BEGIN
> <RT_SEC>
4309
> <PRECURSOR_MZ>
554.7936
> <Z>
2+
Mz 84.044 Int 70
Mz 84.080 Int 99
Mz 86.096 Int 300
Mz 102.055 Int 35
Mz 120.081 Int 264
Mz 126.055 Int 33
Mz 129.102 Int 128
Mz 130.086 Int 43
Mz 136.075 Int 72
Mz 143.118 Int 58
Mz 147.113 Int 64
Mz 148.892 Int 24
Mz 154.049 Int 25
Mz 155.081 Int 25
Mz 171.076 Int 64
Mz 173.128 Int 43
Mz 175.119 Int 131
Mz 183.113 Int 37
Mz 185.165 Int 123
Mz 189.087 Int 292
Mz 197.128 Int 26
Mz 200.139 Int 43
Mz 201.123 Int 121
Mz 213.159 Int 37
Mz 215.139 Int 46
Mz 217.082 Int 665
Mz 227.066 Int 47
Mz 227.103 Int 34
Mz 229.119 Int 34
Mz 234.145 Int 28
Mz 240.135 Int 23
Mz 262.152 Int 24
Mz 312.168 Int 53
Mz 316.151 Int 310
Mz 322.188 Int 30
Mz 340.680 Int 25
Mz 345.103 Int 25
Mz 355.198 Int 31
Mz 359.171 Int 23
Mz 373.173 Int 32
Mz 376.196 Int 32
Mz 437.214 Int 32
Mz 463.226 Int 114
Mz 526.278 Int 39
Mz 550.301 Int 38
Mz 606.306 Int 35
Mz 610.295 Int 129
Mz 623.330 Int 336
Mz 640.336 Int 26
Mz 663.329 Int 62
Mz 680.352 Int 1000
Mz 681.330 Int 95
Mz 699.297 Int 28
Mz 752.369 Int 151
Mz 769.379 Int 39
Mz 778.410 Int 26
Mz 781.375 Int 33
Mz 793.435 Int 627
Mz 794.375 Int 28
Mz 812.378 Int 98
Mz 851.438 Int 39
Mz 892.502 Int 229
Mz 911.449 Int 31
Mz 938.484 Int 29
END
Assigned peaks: y1 +R 175.119, y2 +F 322.188, y4 +GF 526.278, y5 +P 623.330, y5++ 312.168, y6 +G 680.352, y6++ 340.680, y7 +I 793.435, y8 +V 892.502, b2 +SE 217.082, b3 +V 316.151, b7 640.336, y5-NH3 606.306, y6-NH3 663.329, a2 189.087, GP internal 155.081, VI-CO internal 185.165, EV-CO internal 201.123, VI internal 213.159, EV internal 229.119, GPGF internal 359.171, E-H2O immonium 84.044, L/I immonium 86.096, E immonium 102.055, F immonium 120.081
Assignment: SEVIGPGFFR (99%)
Mods: none
Precursor error: +1.2 ppm
Share of listed intensity explained: 71%
Bond coverage: 8 of 9
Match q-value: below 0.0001
Protein match: Metal tolerance protein C4 (KIW84_076896, A0A9D4VZH7)
Residues: 338-347
Observed mass: 1107.573 Da

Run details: Derived from Lathyrus oleraceus. Sample conditions: material: chloroplast membrane fraction; extract: sucrose gradient membrane fraction, in-gel tryptic digest. Protease for the digest: trypsin. Acquisition was done on Orbitrap Eclipse.